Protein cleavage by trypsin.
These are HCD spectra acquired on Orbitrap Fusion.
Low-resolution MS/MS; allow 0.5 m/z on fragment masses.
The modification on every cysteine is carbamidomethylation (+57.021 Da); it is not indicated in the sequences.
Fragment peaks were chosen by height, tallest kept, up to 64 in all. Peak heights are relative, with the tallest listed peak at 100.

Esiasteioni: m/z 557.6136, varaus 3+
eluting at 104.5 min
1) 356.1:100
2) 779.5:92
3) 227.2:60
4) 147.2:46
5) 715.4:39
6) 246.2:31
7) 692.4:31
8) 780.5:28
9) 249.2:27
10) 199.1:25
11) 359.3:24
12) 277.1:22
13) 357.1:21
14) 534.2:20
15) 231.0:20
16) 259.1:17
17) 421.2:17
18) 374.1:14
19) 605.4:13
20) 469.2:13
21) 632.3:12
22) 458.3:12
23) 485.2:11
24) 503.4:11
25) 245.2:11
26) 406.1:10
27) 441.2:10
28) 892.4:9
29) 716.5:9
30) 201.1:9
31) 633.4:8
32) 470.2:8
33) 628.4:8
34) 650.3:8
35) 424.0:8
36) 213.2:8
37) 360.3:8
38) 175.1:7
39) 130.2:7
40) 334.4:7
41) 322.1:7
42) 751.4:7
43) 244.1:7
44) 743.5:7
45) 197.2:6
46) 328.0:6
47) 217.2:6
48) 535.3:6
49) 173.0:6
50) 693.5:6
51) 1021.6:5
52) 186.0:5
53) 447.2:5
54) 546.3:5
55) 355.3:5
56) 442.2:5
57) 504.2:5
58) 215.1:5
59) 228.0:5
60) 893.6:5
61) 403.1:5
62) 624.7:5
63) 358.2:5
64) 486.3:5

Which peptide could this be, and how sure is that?
EFFPEEISSM(ox)VLVK - almost certain

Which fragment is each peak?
{"y1": 147.2, "y2": 246.2, "y3": 359.3, "y4": 458.3, "y5": 605.4, "y6": 692.4, "y7": 779.5, "y9": 1021.6, "b2": 277.1, "b5": 650.3, "b7": 892.4, "b9^2+": 534.2, "b2-18": 259.1, "b5-18": 632.3, "a2": 249.2, "a6": 751.4, "y3 isotope": 360.3, "y6 isotope": 693.5, "y7 isotope": 780.5, "b7 isotope": 893.6}

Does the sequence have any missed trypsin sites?
None.